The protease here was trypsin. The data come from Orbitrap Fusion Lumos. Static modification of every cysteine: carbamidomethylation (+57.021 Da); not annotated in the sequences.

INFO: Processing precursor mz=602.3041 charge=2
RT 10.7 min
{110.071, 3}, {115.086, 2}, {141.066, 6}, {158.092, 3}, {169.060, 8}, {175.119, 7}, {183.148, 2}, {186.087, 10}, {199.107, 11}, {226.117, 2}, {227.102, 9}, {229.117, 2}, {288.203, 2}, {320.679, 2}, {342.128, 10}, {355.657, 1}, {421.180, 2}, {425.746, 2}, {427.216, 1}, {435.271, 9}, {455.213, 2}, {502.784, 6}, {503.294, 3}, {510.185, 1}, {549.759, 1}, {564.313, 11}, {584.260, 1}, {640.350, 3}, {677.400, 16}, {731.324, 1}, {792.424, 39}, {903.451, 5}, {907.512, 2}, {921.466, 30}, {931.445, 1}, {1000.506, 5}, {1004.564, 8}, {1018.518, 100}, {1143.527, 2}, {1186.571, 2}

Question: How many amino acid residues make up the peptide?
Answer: 10 residues long.

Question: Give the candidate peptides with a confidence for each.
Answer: ANPEDLEFIR
Reliability: firm, 99%

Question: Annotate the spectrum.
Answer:
| m/z | ion |
|---|---|
| 175.119 | y1 |
| 288.203 | y2 |
| 435.271 | y3 |
| 564.313 | y4 |
| 677.400 | y5 |
| 792.424 | y6 |
| 921.466 | y7 |
| 1018.518 | y8 |
| 186.087 | b2 |
| 903.451 | y7-H2O |
| 1000.506 | y8-H2O |
| 169.060 | b2-NH3 |
| 510.185 | b5-NH3 |
| 158.092 | a2 |
| 199.107 | internal PE-CO |
| 227.102 | internal PE |
| 229.117 | internal DL |
| 342.128 | internal PED |
| 455.213 | internal PEDL |
| 731.324 | internal PEDLEF |

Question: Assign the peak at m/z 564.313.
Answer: That peak, m/z 564.313, is y4: the last 4 residues (EFIR), charge 1+.

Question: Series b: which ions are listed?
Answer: b2.